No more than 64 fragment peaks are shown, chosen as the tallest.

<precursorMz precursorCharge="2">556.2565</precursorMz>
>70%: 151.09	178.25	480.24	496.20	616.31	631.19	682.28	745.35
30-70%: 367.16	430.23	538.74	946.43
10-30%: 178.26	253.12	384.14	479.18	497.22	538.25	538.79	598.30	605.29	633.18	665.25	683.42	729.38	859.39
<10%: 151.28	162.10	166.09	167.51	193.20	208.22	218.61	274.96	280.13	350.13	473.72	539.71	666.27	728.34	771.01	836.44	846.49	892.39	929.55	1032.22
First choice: TTVQWENSF - very high
Modifications: none
Molecular formula: C50H70N12O17
Calculated mass: 1110.4982 Da
Share of listed intensity explained: 48%
Backbone bonds with an ion: 5 of 8
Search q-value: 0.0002
Protein: Pre-mRNA-processing-splicing factor 8 (PRPF8, Q6P2Q9)
Location: 1166-1174
Taxon: Homo sapiens
Precursor neutral mass: 1110.498 Da
Ions assigned: {"b5": 616.31, "b6": 745.35, "y5": 682.28, "y4": 496.20, "b4": 430.23, "y3": 367.16, "b8": 946.43, "y5-NH3": 665.25, "b5-H2O": 598.30, "y4-NH3": 479.18, "y2": 253.12, "b7": 859.39, "y3-NH3": 350.13, "y1": 166.09}

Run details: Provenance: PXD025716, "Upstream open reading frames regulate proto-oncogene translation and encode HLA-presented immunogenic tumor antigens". The sample derives from Homo sapiens. Immunopeptidome study searching for HLA class I ligands derived from upstream open reading frames (uORFs) in malignant and benign tissues to find tumor-associated antigens. This deposit holds only benign CD34-enriched hematopoietic progenitor cells from five donors, each measured in 3 to 5 technical replicate injections. Sample conditions: material: CD34-enriched hematopoietic progenitor cells from mobilized blood; clinical group: benign (no hematological malignancy); extract: HLA class I peptides (W6/32 immunoaffinity); method: nano-LC-MS/MS, Orbitrap Fusion Lumos, CID, positive. A protease was not used on the sample before the peptides were measured. The data were collected using CID fragmentation.